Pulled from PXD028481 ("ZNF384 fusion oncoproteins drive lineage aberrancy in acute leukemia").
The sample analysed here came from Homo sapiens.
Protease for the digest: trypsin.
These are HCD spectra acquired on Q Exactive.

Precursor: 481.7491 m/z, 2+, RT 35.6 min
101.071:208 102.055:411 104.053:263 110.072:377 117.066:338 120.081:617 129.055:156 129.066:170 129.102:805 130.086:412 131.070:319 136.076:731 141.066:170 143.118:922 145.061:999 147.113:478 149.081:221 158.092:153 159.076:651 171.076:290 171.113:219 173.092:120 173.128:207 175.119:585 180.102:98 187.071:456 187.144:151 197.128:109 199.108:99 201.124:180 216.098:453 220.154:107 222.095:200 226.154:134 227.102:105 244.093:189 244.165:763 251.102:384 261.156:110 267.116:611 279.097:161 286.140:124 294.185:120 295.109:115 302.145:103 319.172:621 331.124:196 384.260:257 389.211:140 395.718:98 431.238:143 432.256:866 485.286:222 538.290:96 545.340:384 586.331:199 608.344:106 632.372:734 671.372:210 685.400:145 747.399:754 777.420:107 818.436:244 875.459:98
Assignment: SAGISDAVSR
Reliability: leaning, 80%
Alternatives: something unlisted [doubtful, 20%]
Fragment assignments:
101.071 208 none
102.055 411 none
104.053 263 none
110.072 377 none
117.066 338 none
120.081 617 none
129.055 156 none
129.066 170 none
129.102 805 none
130.086 412 none
131.070 319 none
136.076 731 none
141.066 170 b2-H2O
143.118 922 none
145.061 999 none
147.113 478 none
149.081 221 none
158.092 153 y1-NH3
159.076 651 b2
171.076 290 none
171.113 219 none
173.092 120 none
173.128 207 none
175.119 585 y1
180.102 98 none
187.071 456 none
187.144 151 none
197.128 109 none
199.108 99 none
201.124 180 none
216.098 453 b3
220.154 107 none
222.095 200 none
226.154 134 none
227.102 105 none
244.093 189 none
244.165 763 none
251.102 384 none
261.156 110 none
267.116 611 none
279.097 161 none
286.140 124 none
294.185 120 none
295.109 115 none
302.145 103 none
319.172 621 none
331.124 196 none
384.260 257 none
389.211 140 none
395.718 98 none
431.238 143 none
432.256 866 y4
485.286 222 none
538.290 96 none
545.340 384 none
586.331 199 none
608.344 106 none
632.372 734 none
671.372 210 none
685.400 145 none
747.399 754 y7
777.420 107 none
818.436 244 none
875.459 98 y9